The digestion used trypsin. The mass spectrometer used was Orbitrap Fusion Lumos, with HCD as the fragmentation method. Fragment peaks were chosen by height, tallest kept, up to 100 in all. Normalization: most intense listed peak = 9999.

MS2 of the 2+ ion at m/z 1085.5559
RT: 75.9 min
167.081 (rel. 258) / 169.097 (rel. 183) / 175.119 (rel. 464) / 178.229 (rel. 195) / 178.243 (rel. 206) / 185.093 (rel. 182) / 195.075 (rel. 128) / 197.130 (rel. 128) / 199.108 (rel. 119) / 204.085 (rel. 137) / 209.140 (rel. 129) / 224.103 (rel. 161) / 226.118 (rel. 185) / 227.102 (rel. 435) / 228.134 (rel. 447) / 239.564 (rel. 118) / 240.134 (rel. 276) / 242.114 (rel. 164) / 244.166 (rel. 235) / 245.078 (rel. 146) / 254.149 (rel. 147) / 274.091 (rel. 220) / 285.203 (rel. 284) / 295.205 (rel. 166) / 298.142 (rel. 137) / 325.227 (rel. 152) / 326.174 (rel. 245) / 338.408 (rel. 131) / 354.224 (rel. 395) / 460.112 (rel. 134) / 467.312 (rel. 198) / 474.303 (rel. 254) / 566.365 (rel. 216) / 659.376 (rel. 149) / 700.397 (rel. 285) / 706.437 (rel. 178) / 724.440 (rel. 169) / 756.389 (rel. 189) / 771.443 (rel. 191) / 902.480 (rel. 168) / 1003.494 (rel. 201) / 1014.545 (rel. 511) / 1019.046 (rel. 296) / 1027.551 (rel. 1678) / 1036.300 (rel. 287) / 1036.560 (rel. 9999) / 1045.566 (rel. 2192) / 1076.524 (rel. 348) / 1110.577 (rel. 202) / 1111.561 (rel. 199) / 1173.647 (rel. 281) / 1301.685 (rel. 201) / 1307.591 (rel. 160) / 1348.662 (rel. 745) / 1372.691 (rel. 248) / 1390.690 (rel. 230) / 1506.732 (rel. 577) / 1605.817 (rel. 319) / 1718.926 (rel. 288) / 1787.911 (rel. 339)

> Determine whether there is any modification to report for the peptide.
The answer is yes: phosphorylation on S3.

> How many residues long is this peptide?
18 residues long.

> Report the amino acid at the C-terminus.
Arginine [R].

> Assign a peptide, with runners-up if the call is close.
RKS[+79.9663]LVGTPYWMAPEVISR, firm, 98%

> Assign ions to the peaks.
mz,ion
169.097,AP internal
175.119,y1
199.108,TP internal
227.102,PE internal
285.203,b2
298.142,APE internal
326.174,PEV internal
354.224,b3-98
467.312,b4-98
474.303,y4
700.397,y6
724.440,b7-98
771.443,y7
902.480,y8
1036.560,prec-98(2+)
1076.524,prec-18(2+)
1301.685,b11-98
1348.662,y11
1506.732,y13
1605.817,y14
1718.926,y15
1787.911,y16-98